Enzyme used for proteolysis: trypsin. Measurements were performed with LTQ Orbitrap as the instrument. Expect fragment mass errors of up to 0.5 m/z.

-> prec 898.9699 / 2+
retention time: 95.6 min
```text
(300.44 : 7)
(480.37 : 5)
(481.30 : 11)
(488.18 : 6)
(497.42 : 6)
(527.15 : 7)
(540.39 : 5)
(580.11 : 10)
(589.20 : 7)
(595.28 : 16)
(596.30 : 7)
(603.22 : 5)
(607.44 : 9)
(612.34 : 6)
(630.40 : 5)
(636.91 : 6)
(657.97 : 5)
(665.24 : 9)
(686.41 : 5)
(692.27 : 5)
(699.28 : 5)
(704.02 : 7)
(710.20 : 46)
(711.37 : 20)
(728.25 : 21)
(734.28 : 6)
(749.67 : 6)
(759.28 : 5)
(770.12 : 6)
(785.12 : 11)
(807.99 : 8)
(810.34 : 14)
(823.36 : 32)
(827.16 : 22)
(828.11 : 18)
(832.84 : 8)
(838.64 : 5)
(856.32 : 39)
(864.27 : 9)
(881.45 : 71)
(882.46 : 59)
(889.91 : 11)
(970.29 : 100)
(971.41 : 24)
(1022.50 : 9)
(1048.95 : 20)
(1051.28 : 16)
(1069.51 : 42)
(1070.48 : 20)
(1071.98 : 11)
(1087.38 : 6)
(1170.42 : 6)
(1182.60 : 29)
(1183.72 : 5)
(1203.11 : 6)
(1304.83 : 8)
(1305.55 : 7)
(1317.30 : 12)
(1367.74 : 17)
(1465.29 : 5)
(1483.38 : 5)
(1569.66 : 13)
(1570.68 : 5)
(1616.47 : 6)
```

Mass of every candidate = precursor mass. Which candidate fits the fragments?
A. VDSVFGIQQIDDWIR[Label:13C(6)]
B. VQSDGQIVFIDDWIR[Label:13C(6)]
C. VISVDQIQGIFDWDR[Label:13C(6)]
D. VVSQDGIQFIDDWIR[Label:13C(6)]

Answer: B
Matched fragment ions of the b and y series: 9 for A, 15 for B, 3 for C and 11 for D.

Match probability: 99%
Peak labels: y3 at 480.37, y4 at 595.28, y4 iso1 at 596.30, y5-H2O at 692.27, y5 at 710.20, y5 iso1 at 711.37, b7 at 728.25, b8-NH3 at 810.34, y6 at 823.36, parent-H2O++ at 889.91, y7 at 970.29, y7 iso1 at 971.41, y8 at 1069.51, b10 at 1087.38, y9 at 1182.60, y9 iso1 at 1183.72, y11 at 1367.74, y13 at 1569.66, y13 iso1 at 1570.68